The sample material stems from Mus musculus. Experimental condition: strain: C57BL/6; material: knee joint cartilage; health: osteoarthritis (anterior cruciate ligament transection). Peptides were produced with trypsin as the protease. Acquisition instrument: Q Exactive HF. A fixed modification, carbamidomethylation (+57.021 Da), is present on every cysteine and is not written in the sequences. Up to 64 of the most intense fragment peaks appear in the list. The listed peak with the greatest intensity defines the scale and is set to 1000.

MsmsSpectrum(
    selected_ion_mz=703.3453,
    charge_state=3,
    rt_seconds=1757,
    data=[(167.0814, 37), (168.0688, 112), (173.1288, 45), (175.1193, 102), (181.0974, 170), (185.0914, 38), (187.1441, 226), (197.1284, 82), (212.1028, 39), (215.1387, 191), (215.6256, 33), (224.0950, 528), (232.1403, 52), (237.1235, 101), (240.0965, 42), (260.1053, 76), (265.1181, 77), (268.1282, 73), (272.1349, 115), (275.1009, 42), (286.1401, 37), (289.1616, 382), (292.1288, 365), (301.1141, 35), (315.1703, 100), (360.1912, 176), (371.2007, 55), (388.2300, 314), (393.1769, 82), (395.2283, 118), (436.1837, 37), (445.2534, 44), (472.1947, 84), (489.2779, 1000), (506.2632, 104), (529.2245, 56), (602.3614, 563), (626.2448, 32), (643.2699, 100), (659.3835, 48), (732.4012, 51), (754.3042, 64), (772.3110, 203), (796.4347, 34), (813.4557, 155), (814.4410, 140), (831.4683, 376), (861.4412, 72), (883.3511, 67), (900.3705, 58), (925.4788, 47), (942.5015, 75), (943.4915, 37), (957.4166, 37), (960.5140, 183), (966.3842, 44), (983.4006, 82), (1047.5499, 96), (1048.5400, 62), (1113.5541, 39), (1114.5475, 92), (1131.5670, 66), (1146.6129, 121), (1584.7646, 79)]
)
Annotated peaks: {"y1": 175.12, "y2": 232.14, "y3": 289.16, "y4": 388.23, "y5": 489.28, "y6": 602.36, "y8": 831.47, "y9": 960.51, "y11": 1131.57, "b2": 215.14, "b4": 506.26, "y3-NH3": 272.13, "y4-NH3": 371.20, "y8-H2O": 813.46, "y8-NH3": 814.44, "y9-H2O": 942.50, "y9-NH3": 943.49, "y11-H2O": 1113.55, "y11-NH3": 1114.55, "y16-H2O": 1584.76, "b2-H2O": 197.13, "b3-H2O": 360.19, "a2": 187.14, "int(PS-H2O)": 167.08, "int(PS)": 185.09, "int(TY-CO)": 237.12, "int(TY)": 265.12, "int(PST-H2O)": 268.13, "int(PST)": 286.14, "int(YQ)": 292.13, "int(EGN)": 301.11, "int(TYQ)": 393.18, "int(PSTGEG)": 529.22}
Best candidate: ITYQPSTGEGNEQTITVGGR (0.99)
Calculated mass: 2107.0182 Da
Error: -1.9 ppm
Cleavages seen: 11 of 19
Protein match: Collagen alpha-1(XII) chain (Col12a1, Q60847)
Location: 1787-1806
Organism: Mus musculus
Order not fixed by the main ion series: I1-T2, Y3-Q4, P5-E9, G10-N11, Q13-T14